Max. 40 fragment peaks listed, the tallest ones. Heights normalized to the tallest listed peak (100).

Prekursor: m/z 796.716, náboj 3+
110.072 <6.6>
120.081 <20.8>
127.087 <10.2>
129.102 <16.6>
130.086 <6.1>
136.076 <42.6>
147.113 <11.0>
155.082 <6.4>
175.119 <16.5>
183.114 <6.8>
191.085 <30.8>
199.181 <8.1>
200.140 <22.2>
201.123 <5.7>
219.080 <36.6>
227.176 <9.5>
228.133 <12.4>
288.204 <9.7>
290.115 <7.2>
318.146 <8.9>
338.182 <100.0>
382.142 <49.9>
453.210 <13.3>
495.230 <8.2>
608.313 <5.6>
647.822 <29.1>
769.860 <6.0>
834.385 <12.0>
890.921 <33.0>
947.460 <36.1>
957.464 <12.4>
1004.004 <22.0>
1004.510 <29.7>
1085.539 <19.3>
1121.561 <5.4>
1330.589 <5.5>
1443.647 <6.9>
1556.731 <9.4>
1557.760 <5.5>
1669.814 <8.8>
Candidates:
- M(ox)AYLLIEEDIRDLAASDDYR - 0.99
Modifications: oxidation on M1 | Calculated monoisotopic mass: 2387.1315 Da | Explained intensity: 73% | Bonds covered: 10 of 19 | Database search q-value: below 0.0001 | Organism: Homo sapiens | Observed mass: 2387.126 Da
Fragment matches: 136.076: Imm-Y | 155.082: b2-CH4SO | 175.119: y1 | 191.085: a2 | 199.181: int. LL-CO | 219.080: b2 | 227.176: int. LL | 318.146: b3-CH4SO | 338.182: y2 | 382.142: b3 | 453.210: y3 | 495.230: b4 | 608.313: b5 | 647.822: y11^2+ | 769.860: y13^2+ | 834.385: y14^2+ | 890.921: y15^2+ | 947.460: y16^2+ | 1004.004: y17^2+ | 1004.510: y17^2+ 13C | 1085.539: y18^2+

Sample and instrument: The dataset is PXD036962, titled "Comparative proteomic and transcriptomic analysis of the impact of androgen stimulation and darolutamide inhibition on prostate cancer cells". The biological material was derived from Homo sapiens. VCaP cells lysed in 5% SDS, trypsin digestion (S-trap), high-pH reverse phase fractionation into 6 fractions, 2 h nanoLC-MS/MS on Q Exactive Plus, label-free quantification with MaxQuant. Conditions of this sample: strain: VCaP; material: prostate cancer cell line. The proteins underwent trypsin digestion. Note that the data were acquired on Q Exactive Plus with HCD fragmentation.